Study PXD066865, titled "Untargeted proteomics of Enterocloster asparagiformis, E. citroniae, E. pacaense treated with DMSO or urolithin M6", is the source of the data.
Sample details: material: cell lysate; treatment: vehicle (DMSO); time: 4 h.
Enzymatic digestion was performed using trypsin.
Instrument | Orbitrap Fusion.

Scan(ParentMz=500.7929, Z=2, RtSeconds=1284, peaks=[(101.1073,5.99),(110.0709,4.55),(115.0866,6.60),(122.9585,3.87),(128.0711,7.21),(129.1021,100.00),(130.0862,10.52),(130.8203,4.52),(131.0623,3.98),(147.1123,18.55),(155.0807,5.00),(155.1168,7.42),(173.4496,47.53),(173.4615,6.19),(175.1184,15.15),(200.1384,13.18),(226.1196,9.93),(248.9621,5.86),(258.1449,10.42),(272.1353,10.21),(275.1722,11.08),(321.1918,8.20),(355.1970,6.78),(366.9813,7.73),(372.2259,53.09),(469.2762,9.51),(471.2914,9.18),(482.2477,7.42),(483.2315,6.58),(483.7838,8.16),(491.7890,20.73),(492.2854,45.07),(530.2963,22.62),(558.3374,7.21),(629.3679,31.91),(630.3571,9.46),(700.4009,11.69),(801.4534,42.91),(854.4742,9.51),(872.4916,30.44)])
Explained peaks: a(1) 101.1073 | y(1)-H2O 129.1021 | y(1)-NH3 130.0862 | y(1) 147.1123 | b(2) 200.1384 | int PQ 226.1196 | y(2)-NH3 258.1449 | y(2) 275.1722 | b(4)-NH3 355.1970 | b(4) 372.2259 | b(5) 471.2914 | prec-H2O^2 491.7890 | prec-NH3^2 492.2854 | y(5) 530.2963 | b(7) 629.3679 | y(7) 700.4009 | y(8) 801.4534 | b(9) 854.4742 | y(9) 872.4916
Sequences that fit:
- KATAVSAPQK	99%
Modified residues: none
Formula: C43H77N13O14
Monoisotopic mass: 999.5713 Da
Error: -0.0 ppm
Share of listed intensity explained: 71%
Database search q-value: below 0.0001
Taxon: [Clostridium] asparagiforme
Order taken from the database: S6-A7